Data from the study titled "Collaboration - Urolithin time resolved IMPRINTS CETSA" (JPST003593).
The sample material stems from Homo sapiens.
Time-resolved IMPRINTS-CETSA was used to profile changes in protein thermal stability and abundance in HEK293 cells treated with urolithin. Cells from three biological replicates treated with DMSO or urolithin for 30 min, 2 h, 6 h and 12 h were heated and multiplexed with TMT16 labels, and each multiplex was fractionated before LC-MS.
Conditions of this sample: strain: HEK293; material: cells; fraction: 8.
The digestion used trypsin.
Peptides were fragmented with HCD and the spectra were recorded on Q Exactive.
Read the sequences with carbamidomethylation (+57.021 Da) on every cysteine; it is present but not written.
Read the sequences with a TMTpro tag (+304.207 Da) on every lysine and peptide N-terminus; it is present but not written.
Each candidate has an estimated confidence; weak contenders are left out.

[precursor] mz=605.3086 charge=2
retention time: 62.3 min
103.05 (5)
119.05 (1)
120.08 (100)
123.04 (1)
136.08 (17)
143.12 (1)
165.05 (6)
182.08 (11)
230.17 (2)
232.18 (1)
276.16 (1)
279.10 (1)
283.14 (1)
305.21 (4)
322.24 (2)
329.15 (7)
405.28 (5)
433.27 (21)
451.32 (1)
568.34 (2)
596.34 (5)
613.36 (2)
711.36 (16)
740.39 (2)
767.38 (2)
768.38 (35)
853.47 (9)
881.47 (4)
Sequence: QYDGIFY
Posterior probability: 99%
Next best: none
Modified residues: only the fixed ones
Formula: C52[13C]7H81N9[15N]2O16
Share of listed intensity explained: 90%
Backbone bonds with an ion: 6 of 6
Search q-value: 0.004
Protein match: Protein NipSnap homolog 3A (NIPSNAP3A, Q9UFN0)
Position in protein: 31-37
Organism: Homo sapiens
Assigned peaks: 120.08 immonium F, 136.08 immonium Y, 182.08 y1, 279.10 int. YD, 305.21 cleaved tag, 329.15 y2, 405.28 a1, 433.27 b1, 568.34 a2, 596.34 b2, 711.36 b3, 740.39 a4, 768.38 b4, 853.47 a5, 881.47 b5